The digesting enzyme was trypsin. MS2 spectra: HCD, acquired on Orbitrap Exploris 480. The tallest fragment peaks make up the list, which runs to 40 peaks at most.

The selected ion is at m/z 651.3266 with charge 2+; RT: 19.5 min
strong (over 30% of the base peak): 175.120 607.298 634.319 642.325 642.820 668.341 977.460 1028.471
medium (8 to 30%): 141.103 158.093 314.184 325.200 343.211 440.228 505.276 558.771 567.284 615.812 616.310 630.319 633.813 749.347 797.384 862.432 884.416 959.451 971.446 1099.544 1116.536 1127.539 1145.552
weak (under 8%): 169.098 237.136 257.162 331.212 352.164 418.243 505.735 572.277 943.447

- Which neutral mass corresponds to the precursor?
  1300.639 Da = 2 × (m/z − 1.00728).

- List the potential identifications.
    APRDLDESSGVR	99%

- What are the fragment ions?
  a_2 (141.103), y_1-NH3 (158.093), b_2 (169.098), y_1 (175.120), y_2-NH3 (257.162), y_3-NH3 (314.184), b_3 (325.200), y_3 (331.212), y_4 (418.243), b_4 (440.228), y_5 (505.276), b_10-H2O 2+ (505.735), y_10-NH3 2+ (558.771), y_10 2+ (567.284), y_11-NH3 2+ (607.298), y_11 2+ (615.812), y_6-H2O (616.310), y_6 (634.319), prec-H2O 2+ (642.325), prec-NH3 2+ (642.820), b_6 (668.341), y_7 (749.347), b_7 (797.384), y_8 (862.432), b_8 (884.416), y_9-H2O (959.451), b_9 (971.446), y_9 (977.460), b_10 (1028.471), a_11 (1099.544), y_10-NH3 (1116.536), b_11 (1127.539)

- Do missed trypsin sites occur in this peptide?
  1; cleavage was missed after R3.

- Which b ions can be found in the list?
  b2, b3, b4, b6, b7, b8, b9, b10 and b11.

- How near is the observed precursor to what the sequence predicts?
  That is an error of +1.2 ppm, since the calculated m/z is 651.3258.